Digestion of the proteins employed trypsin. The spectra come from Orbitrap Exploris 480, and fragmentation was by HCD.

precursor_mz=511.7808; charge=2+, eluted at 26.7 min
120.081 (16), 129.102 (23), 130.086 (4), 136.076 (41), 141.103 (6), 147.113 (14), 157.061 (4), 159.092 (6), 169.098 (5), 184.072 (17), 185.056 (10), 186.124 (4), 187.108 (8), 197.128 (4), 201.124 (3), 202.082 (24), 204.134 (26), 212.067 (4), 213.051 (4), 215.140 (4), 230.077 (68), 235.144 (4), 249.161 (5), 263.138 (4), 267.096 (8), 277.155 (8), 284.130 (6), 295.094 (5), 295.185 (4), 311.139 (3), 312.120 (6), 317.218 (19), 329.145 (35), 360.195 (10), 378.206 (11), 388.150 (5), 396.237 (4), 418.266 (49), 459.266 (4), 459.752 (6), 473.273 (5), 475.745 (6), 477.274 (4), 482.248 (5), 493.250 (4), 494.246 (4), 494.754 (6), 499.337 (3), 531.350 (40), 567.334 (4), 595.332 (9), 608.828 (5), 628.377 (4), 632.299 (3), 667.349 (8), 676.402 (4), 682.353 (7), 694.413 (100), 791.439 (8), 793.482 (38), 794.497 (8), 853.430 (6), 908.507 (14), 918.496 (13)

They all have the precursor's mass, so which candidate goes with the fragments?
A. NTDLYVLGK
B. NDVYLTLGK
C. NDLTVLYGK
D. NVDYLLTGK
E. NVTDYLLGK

Result: B, NDVYLTLGK. Matched b and y ion counts: 4 for A, 10 for B, 5 for C, 7 for D and 4 for E.

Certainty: 99%
Labelled peaks: 694.413 y6; 230.077 b2; 418.266 y4; 136.076 imm(Y); 531.350 y5; 793.482 y7; 329.145 b3; 204.134 y2; 202.082 a2; 129.102 y1-H2O; 317.218 y3; 147.113 y1; 908.507 y8; 187.108 y2-NH3; 277.155 internal YL; 312.120 b3-NH3; 249.161 internal YL-CO; 130.086 y1-NH3; 197.128 internal LT-H2O; 213.051 b2-NH3; 212.067 b2-H2O; 215.140 internal LT; 235.144 internal VY-CO; 477.274 internal VYLT; 263.138 internal VY; 186.124 y2-H2O; 676.402 y6-H2O; 201.124 y4-NH3++